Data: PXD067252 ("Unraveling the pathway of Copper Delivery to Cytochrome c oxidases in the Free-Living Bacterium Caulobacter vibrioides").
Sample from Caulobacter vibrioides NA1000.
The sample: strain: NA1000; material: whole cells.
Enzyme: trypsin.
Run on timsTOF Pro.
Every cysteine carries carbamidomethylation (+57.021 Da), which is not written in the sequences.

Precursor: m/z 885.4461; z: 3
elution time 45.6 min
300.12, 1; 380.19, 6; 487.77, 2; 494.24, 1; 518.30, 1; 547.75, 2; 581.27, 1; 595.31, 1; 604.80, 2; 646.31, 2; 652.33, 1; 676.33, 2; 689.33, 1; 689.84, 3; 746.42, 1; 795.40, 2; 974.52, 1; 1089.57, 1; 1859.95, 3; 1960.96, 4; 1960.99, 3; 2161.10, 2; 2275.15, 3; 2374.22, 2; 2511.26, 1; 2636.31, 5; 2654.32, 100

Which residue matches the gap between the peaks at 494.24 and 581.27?
Difference 87.03, in line with serine (S) (residue mass 87.03).

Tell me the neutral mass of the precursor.
2653.316 Da, the result of (m/z minus 1.00728) times 3.

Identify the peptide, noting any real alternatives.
{"[Acetyl]-THVNSLTPSDITSAVDDIVENTKR": "99%"}

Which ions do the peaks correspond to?
parent	2654.32
b3	380.19
y17	1859.95
y18	1960.99
y21	2275.15
b7	795.40
y20	2161.10
y22	2374.22
y8^2	487.77
b10^2	547.75
b6-H2O	676.33
b12-NH3^2	646.31
y23	2511.26
y9	1089.57
internal PSD	300.12
y8	974.52
y4	518.30
b4	494.24
y6	746.42
b5	581.27
b13-H2O^2	689.33

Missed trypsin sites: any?
Yes, 1: after K23.

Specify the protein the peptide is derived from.
DUF883 domain-containing protein (CCNA_03579, A0A0H3CDR1), residues 2 to 25.

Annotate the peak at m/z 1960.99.
The signal at m/z 1960.99 corresponds to y18, namely the last 18 residues (TPSDITSAVDDIVENTKR), charge 1+.

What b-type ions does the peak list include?
b3, b4, b5, b7 and b10.